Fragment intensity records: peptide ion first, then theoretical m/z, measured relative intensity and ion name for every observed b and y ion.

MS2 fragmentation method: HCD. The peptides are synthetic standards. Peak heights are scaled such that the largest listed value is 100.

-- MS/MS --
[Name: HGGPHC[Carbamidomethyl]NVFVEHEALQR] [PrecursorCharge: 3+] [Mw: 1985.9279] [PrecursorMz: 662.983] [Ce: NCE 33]
> mass=175.119;height=18 y1
> mass=195.088;height=36 b2
> mass=243.614;height=6 b5(2+)
> mass=252.109;height=9 b3
> mass=303.178;height=9 y2
> mass=323.629;height=15 b6(2+)
> mass=349.162;height=6 b4
> mass=377.204;height=46 y6(2+)
> mass=380.651;height=93 b7(2+)
> mass=416.262;height=9 y3
> mass=430.185;height=100 b8(2+)
> mass=441.725;height=8 y7(2+)
> mass=486.221;height=16 b5
> mass=487.299;height=48 y4
> mass=491.259;height=7 y8(2+)
> mass=503.719;height=40 b9(2+)
> mass=553.253;height=12 b10(2+)
> mass=564.793;height=12 y9(2+)
> mass=614.328;height=1 y10(2+)
> mass=616.341;height=60 y5
> mass=617.775;height=9 b11(2+)
> mass=646.251;height=4 b6
> mass=686.304;height=9 b12(2+)
> mass=750.826;height=9 b13(2+)
> mass=751.364;height=11 y12(2+)
> mass=753.400;height=69 y6
> mass=760.294;height=11 b7
> mass=786.344;height=5 b14(2+)
> mass=819.894;height=12 y13(2+)
> mass=842.886;height=2 b15(2+)
> mass=859.363;height=19 b8
> mass=868.420;height=11 y14(2+)
> mass=882.443;height=68 y7
> mass=896.931;height=12 y15(2+)
> mass=925.442;height=23 y16(2+)
> mass=981.511;height=50 y8
> mass=1006.431;height=15 b9
> mass=1105.500;height=8 b10
> mass=1128.580;height=46 y9
> mass=1227.648;height=7 y10
> mass=1234.542;height=17 b11
> mass=1341.691;height=5 y11
> mass=1501.722;height=5 y12

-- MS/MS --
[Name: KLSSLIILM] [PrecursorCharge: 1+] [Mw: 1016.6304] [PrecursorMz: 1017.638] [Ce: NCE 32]
> mass=242.186;height=9 b2
> mass=329.218;height=10 b3
> mass=416.250;height=7 b4
> mass=529.334;height=44 b5
> mass=642.419;height=100 b6
> mass=755.503;height=82 b7
> mass=868.587;height=39 b8

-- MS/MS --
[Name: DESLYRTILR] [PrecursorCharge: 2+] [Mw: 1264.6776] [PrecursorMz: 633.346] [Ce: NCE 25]
> mass=175.119;height=17 y1
> mass=245.077;height=4 b2
> mass=288.203;height=1 y2
> mass=332.109;height=3 b3
> mass=502.335;height=2 y4
> mass=511.311;height=38 y8(2+)
> mass=575.833;height=100 y9(2+)
> mass=764.357;height=1 b6
> mass=978.489;height=2 b8
> mass=1091.573;height=9 b9

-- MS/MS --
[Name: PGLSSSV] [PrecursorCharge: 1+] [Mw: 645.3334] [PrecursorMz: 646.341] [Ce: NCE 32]
> mass=118.086;height=2 y1
> mass=155.081;height=100 b2
> mass=205.118;height=22 y2
> mass=268.166;height=84 b3
> mass=355.198;height=60 b4
> mass=442.230;height=23 b5
> mass=492.266;height=5 y5
> mass=529.262;height=14 b6
> mass=549.288;height=5 y6

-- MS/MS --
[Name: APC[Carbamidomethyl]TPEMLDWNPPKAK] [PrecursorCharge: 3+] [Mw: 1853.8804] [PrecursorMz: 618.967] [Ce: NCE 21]
> mass=169.097;height=20 b2
> mass=329.128;height=20 b3
> mass=420.740;height=40 y7(2+)
> mass=540.350;height=100 y5
> mass=654.393;height=40 y6
> mass=713.363;height=60 y12(2+)
> mass=763.887;height=60 y13(2+)
> mass=787.311;height=40 b7
> mass=843.903;height=100 y14(2+)
> mass=1015.422;height=60 b9